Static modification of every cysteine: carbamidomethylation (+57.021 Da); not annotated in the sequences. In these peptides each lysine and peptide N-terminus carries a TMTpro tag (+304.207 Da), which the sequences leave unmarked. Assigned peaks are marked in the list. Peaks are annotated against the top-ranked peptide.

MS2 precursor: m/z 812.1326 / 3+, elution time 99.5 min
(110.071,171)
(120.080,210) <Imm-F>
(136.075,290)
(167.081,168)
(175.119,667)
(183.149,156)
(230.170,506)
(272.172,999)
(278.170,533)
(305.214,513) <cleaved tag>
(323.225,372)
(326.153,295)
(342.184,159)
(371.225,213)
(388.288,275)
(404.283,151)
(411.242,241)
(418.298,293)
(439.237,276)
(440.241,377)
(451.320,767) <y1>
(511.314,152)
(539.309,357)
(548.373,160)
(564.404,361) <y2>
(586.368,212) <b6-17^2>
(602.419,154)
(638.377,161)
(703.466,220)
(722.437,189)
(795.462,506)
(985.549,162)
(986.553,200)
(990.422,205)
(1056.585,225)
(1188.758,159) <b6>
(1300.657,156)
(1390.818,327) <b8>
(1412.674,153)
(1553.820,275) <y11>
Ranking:
1) SGKPPISDMFSDLK (confidence 90%)
Modified residues: only the fixed ones; Formula: C91[13C]21H183N19[15N]6O31S; Calculated mass: 2433.3759 Da; Error: +0.0 ppm; Share of listed intensity explained: 24%; Cleavages seen: 5 of 13; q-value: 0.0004; Order not fixed by the main ion series: S1-K3, P4-I6, S7-D8, M9-D12

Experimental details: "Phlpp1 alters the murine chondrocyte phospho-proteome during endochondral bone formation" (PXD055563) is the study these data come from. Organism(s): Mus musculus. Peptides were generated by digestion with trypsin. MS used: Orbitrap Fusion Lumos.